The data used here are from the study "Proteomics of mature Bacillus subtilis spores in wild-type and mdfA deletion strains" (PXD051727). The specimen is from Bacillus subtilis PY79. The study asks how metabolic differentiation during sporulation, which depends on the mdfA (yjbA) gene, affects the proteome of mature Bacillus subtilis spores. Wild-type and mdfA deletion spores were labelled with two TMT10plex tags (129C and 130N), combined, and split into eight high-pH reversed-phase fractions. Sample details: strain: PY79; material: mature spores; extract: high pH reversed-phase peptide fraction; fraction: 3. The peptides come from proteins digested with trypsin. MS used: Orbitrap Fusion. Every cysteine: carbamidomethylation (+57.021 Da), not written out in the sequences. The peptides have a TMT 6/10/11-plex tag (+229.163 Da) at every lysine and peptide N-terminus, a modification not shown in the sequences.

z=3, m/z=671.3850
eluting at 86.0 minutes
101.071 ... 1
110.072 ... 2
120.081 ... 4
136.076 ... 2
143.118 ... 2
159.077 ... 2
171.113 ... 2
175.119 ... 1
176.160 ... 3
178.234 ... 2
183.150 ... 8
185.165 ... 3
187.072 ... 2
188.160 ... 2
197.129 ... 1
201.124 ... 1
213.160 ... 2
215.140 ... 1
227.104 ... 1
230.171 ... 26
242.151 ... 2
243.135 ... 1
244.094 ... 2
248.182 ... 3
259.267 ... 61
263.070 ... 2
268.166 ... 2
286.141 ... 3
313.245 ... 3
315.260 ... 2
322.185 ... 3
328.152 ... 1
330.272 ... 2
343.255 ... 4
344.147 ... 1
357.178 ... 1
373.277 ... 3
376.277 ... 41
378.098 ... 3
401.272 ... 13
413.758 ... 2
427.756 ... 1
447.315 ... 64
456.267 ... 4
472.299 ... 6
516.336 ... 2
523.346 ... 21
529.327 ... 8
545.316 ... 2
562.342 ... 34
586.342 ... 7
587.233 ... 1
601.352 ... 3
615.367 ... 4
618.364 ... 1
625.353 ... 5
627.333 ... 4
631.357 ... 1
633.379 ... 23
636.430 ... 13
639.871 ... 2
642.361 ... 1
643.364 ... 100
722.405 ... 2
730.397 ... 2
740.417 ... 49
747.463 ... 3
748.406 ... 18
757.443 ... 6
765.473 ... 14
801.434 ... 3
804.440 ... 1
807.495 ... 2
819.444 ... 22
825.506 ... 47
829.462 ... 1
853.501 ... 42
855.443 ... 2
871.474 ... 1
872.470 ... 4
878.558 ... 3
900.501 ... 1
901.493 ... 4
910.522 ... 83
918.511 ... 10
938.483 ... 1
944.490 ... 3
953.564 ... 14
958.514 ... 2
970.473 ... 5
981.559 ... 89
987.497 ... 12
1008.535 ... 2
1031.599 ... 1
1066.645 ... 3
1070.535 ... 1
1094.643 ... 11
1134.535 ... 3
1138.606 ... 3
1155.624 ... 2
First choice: IEGGGPIGAIVADAN(+0.98)AK
Match probability: 99%
Competing matches: none
Mods: deamidation on N15; Elemental formula: C83[13C]8H152N20[15N]2O28; Monoisotopic mass: 2011.1356 Da; Intensity explained: 74%; From protein: 33 kDa chaperonin (hslO, P37565); Order not shown by the fragments: none
Peaks accounted for:
643.364,b5
981.559,b9
910.522,b8
447.315,y2
740.417,b6
825.506,a7
853.501,b7
376.277,y1
562.342,y3
230.171,intact tag
633.379,y4
819.444,y6
748.406,y5
953.564,a9
1094.643,b10
918.511,y7
586.342,b4
472.299,b2
625.353,b5-H2O
901.493,y7-NH3
343.255,b1
615.367,y4-H2O
286.141,int. VAD
1066.645,a10
801.434,y6-H2O
185.165,int. IV-CO
545.316,y3-NH3
722.405,b6-H2O
315.260,a1
244.094,int. EGG
213.160,int. IV
187.072,int. EG
268.166,int. GPI
159.077,int. EG-CO
730.397,y5-H2O
171.113,int. IG
143.118,int. IG-CO
242.151,int. IGA
900.501,y7-H2O
1031.599,y8
357.178,int. VADA